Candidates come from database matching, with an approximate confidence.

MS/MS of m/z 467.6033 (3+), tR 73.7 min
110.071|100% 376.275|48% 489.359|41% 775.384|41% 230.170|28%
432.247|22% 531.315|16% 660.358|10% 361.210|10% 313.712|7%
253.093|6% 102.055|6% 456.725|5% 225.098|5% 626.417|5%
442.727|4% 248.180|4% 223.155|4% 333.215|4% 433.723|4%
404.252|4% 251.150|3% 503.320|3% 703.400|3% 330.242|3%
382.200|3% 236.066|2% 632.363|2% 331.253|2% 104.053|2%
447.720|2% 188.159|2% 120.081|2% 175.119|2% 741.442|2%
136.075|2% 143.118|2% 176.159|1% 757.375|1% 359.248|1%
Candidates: {"(+229.16)-MAVEDHLK(+229.16)": 0.99}
Modified residues: a TMT 6/10/11-plex tag on the N-terminus and a TMT 6/10/11-plex tag on K8
Chemical formula: C56[13C]8H107N13[15N]2O17S
Bonds covered: 7 of 7
From protein: [F-actin]-monooxygenase MICAL3 (Mical3, Q8CJ19)
Residues: 1929-1936
Protein's organism: Mus musculus
Measured neutral mass: 1399.788 Da
Ions assigned: y1 = 376.275; y2 = 489.359; y3 = 626.417; y3^2+ = 313.712; y4 = 741.442; b1 = 361.210; b2 = 432.247; b3 = 531.315; b4 = 660.358; b5 = 775.384; b6^2+ = 456.725; y1-NH3 = 359.248; b5-H2O = 757.375; b6-H2O^2+ = 447.720; a1 = 333.215; a2 = 404.252; a3 = 503.320; a4 = 632.363; internal-HL-CO = 223.155; internal-DH-CO = 225.098; internal-HL = 251.150; internal-DH = 253.093; Imm-E = 102.055; Imm-M = 104.053; Imm-H = 110.071; tag ion = 230.170

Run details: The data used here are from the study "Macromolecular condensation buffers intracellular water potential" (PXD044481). Biological source: Mus musculus. Conditions of this sample: material: primary lung fibroblasts; tmt channels: control, hypoosmotic, hyperosmotic, low temperature, high temperature (duplicates) mixed in one run. Digestion was done with trypsin. Instrument and fragmentation method: Q Exactive, HCD.